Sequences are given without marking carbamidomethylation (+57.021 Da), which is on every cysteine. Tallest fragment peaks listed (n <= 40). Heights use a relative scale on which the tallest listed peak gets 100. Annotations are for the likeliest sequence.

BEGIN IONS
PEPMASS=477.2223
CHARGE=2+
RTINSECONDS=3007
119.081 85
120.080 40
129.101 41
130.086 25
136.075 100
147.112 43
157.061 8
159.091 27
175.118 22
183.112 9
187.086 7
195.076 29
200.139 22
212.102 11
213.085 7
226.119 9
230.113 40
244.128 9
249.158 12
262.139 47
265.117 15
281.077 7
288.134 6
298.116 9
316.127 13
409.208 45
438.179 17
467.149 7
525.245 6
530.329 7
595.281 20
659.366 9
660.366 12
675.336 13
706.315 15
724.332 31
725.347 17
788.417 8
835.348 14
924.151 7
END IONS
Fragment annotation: 262.139 -> y(2) | 409.208 -> y(3) | 147.112 -> y(1) | 129.101 -> y(1)-H2O | 120.080 -> imm(F) | 230.113 -> b(2) | 724.332 -> y(5) | 159.091 -> imm(W) | 130.086 -> y(1)-NH3 | 595.281 -> y(4) | 706.315 -> y(5)-H2O | 835.348 -> y(6)-NH3 | 316.127 -> internal EW | 212.102 -> b(2)-H2O | 298.116 -> internal EW-H2O | 244.128 -> y(2)-H2O | 213.085 -> b(2)-NH3 | 288.134 -> internal EW-CO
Assignment: TQEWFDK
Certainty: 99%
PTMs: none
Monoisotopic mass: 952.4290 Da
Mass error: +1.0 ppm
Cleavages seen: 5 of 6
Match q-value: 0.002
Observed mass: 952.430 Da
Termini: one end was not made by the enzyme
Stretches of unproven order: T1-Q2

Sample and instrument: The protease here was trypsin. Precursors were fragmented using HCD; instrument: Q Exactive.